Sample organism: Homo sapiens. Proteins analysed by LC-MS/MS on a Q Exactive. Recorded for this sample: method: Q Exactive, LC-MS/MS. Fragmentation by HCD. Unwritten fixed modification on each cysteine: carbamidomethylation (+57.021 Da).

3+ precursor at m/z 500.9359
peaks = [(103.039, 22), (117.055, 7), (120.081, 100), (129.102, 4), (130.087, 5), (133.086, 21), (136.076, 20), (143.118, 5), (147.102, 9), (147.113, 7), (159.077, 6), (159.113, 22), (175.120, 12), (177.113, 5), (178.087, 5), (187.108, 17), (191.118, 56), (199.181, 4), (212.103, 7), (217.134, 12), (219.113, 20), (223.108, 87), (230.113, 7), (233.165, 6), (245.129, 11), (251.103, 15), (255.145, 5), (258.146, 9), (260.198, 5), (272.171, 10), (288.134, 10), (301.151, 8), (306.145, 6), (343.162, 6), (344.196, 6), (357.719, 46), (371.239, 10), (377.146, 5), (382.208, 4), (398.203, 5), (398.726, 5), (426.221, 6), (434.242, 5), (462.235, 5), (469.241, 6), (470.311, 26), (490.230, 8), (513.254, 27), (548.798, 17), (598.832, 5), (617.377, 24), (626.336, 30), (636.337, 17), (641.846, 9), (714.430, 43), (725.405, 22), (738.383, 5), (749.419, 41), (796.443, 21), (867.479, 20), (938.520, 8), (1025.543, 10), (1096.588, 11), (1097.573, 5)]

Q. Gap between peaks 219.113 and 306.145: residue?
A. Subtraction gives 87.032, which matches the residue mass of serine (S) (87.032).

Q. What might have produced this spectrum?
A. AFSVASAAAVLSHNR
Certainty: very strong, 99%

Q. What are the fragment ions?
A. 120.081 immonium F; 175.120 y1; 191.118 a2; 212.103 int. ASA-H2O; 219.113 b2; 230.113 int. ASA; 258.146 int. SVA; 288.134 b3-H2O; 301.151 int. ASAA; 306.145 b3; 398.726 y7++; 426.221 y3; 434.242 y8++; 513.254 y4; 548.798 y11++; 626.336 y5; 641.846 y13++; 725.405 y6; 796.443 y7; 867.479 y8; 938.520 y9; 1025.543 y10; 1096.588 y11

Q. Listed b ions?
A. b2 and b3.

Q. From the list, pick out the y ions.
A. y1, y3, y4, y5, y6, y7, y8, y9, y10, y11 and y13.